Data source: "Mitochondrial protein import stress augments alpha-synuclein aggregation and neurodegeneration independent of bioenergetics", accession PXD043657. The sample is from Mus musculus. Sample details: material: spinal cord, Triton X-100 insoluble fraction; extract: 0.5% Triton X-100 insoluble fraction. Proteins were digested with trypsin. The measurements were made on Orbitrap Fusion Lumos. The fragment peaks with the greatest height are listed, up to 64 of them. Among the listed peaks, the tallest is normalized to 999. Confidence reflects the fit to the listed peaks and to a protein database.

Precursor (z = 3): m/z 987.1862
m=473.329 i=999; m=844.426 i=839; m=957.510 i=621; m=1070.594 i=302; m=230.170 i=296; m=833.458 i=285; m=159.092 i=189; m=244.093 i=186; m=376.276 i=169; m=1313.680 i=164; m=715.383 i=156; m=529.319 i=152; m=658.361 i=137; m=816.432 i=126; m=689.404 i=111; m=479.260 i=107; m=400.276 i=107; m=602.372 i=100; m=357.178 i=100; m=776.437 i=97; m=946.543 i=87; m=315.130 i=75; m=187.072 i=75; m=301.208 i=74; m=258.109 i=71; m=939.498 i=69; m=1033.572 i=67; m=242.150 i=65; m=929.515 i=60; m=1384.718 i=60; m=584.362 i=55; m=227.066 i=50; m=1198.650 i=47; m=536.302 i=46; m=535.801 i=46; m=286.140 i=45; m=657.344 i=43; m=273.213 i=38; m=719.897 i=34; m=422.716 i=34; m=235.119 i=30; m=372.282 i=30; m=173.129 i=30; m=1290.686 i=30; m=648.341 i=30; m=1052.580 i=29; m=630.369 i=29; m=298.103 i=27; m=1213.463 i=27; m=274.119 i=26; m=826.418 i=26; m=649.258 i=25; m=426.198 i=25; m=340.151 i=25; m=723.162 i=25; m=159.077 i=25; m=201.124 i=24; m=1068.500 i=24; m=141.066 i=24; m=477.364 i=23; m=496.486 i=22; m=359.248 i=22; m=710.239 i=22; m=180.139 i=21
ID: [TMT6plex]-AVEEGELLQDAVGEAWSLGSSEPK[TMT6plex]
How sure: 99%
Close rivals: none
Precursor error: +4.7 ppm; Explained intensity: 90%; Bonds covered: 20 of 23; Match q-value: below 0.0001; From protein: Nestin (Nes, Q6P5H2); Residues: 1271-1294
Matched peaks:
m=473.329 i=999 = y2; m=844.426 i=839 = b6; m=957.510 i=621 = b7; m=1070.594 i=302 = b8; m=230.170 i=296 = cleaved tag; m=833.458 i=285 = y6; m=159.092 i=189 = immonium W; m=244.093 i=186 = QD internal; m=376.276 i=169 = y1; m=1313.680 i=164 = b10; m=715.383 i=156 = b5; m=529.319 i=152 = b3; m=658.361 i=137 = b4; m=816.432 i=126 = y6-NH3; m=689.404 i=111 = y4; m=479.260 i=107 = ?; m=400.276 i=107 = b2; m=602.372 i=100 = y3; m=357.178 i=100 = LQD internal; m=776.437 i=97 = y5; m=946.543 i=87 = y7; m=315.130 i=75 = QDA internal; m=187.072 i=75 = EG internal; m=301.208 i=74 = b1; m=258.109 i=71 = GEA internal; m=939.498 i=69 = b7-H2O; m=1033.572 i=67 = y8; m=242.150 i=65 = LQ internal; m=929.515 i=60 = y7-NH3; m=1384.718 i=60 = b11; m=584.362 i=55 = y3-H2O; m=227.066 i=50 = ?; m=1198.650 i=47 = b9; m=536.302 i=46 = ?; m=535.801 i=46 = ?; m=286.140 i=45 = DAV internal; m=657.344 i=43 = ?; m=273.213 i=38 = a1; m=719.897 i=34 = ?; m=422.716 i=34 = ?; m=235.119 i=30 = ?; m=372.282 i=30 = a2; m=173.129 i=30 = SL-CO internal; m=1290.686 i=30 = y10; m=648.341 i=30 = ?; m=1052.580 i=29 = b8-H2O; m=630.369 i=29 = a4; m=298.103 i=27 = ?; m=1213.463 i=27 = ?; m=274.119 i=26 = WS internal; m=826.418 i=26 = b6-H2O; m=649.258 i=25 = ?; m=426.198 i=25 = ?; m=340.151 i=25 = ?; m=723.162 i=25 = ?; m=159.077 i=25 = EG-CO internal; m=201.124 i=24 = SL internal; m=1068.500 i=24 = ?; m=141.066 i=24 = ?; m=477.364 i=23 = ?; m=496.486 i=22 = ?; m=359.248 i=22 = y1-NH3; m=710.239 i=22 = ?; m=180.139 i=21 = ?